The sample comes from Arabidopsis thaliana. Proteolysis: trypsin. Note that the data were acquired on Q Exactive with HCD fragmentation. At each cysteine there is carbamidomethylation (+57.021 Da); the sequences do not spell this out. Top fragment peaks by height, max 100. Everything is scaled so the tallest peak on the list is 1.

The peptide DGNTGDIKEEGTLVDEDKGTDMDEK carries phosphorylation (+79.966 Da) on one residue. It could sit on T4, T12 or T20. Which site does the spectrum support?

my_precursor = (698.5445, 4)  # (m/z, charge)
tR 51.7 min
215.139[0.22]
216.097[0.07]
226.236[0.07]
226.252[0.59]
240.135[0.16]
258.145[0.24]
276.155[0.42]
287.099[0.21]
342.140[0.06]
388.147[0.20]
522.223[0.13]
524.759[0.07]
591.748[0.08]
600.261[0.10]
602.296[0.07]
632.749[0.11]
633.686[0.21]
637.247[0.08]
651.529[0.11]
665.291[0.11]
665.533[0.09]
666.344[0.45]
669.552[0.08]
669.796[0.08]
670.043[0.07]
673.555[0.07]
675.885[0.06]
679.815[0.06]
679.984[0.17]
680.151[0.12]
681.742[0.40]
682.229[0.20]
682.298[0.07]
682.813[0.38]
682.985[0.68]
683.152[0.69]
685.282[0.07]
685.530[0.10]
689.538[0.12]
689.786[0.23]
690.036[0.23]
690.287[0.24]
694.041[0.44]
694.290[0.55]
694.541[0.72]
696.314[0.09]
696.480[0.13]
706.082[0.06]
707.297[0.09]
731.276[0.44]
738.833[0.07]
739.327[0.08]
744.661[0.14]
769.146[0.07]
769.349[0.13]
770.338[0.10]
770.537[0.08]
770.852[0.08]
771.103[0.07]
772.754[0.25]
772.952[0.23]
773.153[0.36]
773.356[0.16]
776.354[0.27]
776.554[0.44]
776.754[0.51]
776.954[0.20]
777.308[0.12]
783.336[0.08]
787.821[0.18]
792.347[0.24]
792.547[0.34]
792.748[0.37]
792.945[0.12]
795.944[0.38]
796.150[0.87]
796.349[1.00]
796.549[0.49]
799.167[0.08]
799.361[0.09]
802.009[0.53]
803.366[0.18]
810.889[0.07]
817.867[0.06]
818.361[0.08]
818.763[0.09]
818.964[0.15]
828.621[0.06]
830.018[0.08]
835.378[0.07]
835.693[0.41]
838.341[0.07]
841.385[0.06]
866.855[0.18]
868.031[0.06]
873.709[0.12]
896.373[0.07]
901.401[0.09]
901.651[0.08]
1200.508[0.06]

For y11++ at 681.742, y12++ at 731.276 and y13++ at 787.821, T20 gives a match and placement on T12 gives none. y11++ at 681.742, y12++ at 731.276 and y21+++ at 802.009 can be matched with the modification on T20, but not with it on T4. The modification is on T20: DGNTGDIKEEGTLVDEDKGT[Phospho]DMDEK.

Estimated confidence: confident, 99%
Peak labels: {"precursor-NH3++++ M+1": 694.541, "precursor-NH3++++": 694.290, "y21+++": 802.009, "y12++": 731.276, "precursor-H2O++++": 694.041, "y2": 276.155, "y22+++": 835.693, "y11++": 681.742, "y2-H2O": 258.145, "b3": 287.099, "b4": 388.147, "y15++": 866.855, "y13++": 787.821, "y19+++": 744.661, "y4": 522.223, "y23+++": 873.709, "y7-H3PO4": 777.308, "y11-H3PO4++": 632.749, "b12-H2O++": 600.261, "y5": 637.247, "y14++": 838.341, "y13-H3PO4++": 738.833, "b12-NH3": 1200.508, "y15-H3PO4++": 817.867}